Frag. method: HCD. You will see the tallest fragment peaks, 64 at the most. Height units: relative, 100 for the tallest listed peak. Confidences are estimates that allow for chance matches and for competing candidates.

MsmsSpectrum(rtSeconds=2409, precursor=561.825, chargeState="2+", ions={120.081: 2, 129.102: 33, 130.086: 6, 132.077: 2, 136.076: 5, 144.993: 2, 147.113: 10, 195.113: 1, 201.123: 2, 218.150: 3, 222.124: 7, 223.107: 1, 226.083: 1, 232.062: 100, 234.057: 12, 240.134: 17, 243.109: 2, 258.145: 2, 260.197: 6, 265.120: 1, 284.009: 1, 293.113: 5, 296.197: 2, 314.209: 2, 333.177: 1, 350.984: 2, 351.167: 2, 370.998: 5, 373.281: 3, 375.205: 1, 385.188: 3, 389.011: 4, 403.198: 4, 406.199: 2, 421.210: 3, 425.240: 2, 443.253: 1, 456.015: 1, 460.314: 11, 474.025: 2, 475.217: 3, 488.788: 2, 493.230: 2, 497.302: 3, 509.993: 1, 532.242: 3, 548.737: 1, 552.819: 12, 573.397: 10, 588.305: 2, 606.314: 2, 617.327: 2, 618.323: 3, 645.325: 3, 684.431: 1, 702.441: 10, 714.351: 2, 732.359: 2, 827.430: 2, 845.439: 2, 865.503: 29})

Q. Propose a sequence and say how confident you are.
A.
1. EKYEISLLK	confident, 99%

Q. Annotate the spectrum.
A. 129.102: y_1-H2O, 130.086: y_1-NH3, 136.076: immonium Y, 147.113: y_1, 240.134: b_2-H2O, 258.145: b_2, 260.197: y_2, 296.197: int. ISL-H2O, 314.209: int. ISL, 373.281: y_3, 403.198: b_3-H2O, 406.199: int. YEI, 421.210: b_3, 443.253: int. EISL, 460.314: y_4, 488.788: y_8-NH3^2, 493.230: int. YEIS, 497.302: y_8^2, 532.242: b_4-H2O, 552.819: precursor-H2O^2, 573.397: y_5, 645.325: b_5-H2O, 684.431: y_6-H2O, 702.441: y_6, 732.359: b_6-H2O, 845.439: b_7-H2O, 865.503: y_7

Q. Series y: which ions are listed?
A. y1, y2, y3, y4, y5, y6, y7 and y8.

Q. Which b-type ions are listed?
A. b2 and b3.

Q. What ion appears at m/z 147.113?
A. That's y_1 at m/z 147.113, in other words the last residue (K), charge 1+.

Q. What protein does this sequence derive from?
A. Translin-associated factor X-interacting protein 1 (TSNAXIP1, Q2TAA8), residues 141 to 149.